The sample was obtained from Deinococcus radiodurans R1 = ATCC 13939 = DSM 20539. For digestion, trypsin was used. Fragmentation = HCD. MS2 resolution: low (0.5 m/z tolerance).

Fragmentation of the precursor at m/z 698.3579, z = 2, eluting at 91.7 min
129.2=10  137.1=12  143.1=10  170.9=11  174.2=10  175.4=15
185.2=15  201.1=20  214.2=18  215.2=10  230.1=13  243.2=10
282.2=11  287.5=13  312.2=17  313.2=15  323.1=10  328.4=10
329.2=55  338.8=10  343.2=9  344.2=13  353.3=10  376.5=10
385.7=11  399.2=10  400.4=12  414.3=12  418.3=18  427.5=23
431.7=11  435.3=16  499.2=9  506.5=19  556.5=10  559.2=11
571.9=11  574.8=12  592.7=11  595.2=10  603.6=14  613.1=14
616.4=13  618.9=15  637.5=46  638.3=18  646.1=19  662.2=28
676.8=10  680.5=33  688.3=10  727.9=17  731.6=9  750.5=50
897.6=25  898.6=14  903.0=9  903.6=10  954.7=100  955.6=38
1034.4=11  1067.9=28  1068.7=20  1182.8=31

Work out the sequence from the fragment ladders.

The precursor, m/z 698.3579 with charge state 2+, has neutral mass 1394.701 Da.

For the y series, read from the C-terminus and start from water plus a proton (19.018):
y1 175.4: +156.4 = R
y3 435.3: +259.9 = possibly E + M, or F + L/I, or L/I + M(+15.99), or P + Y (order not shown)
y4 506.5: +71.2 = A
y5 637.5: +131.0 = M
y6 750.5: +113.0 = L/I
y7 897.6: +147.1 = F
y8 954.7: +57.1 = G
y9 1067.9: +113.2 = L/I
y10 1182.8: +114.9 = D
The gap from the last y ion to the whole peptide (MH+) is 212.9, which corresponds to possibly G + R, or N + V (order not shown)

b-ion series, N-terminus onward, starting at 1.007 (a proton):
b2 214.2: +213.2 = possibly G + R, or N + V (order not shown)
b3 329.2: +115.0 = D
b5 499.2: +170.0 = possibly A + V, or G + L/I (order not shown)

Together the steps give [213.2 Da]DLGFLMA[259.9 Da]R, with each open stretch written as its mass. Mass does not tell L from I, so L stands for either.

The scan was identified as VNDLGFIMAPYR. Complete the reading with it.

213.2 Da is VN, whose residues add up to 213.111.
259.9 Da is PY, whose residues add up to 260.116.
Whole peptide: calculated 1394.702 Da, measured 1394.701.

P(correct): 0.99
Marked peaks: 954.7 (y8), 329.2 (b3), 750.5 (y6), 637.5 (y5), 955.6 (y8 13C), 1182.8 (y10), 1067.9 (y9), 897.6 (y7), 1068.7 (y9 13C), 506.5 (y4), 638.3 (y5 13C), 214.2 (b2), 418.3 (y3-17), 312.2 (b3-17), 435.3 (y3), 175.4 (y1), 898.6 (y7 13C), 414.3 (a4), 499.2 (b5)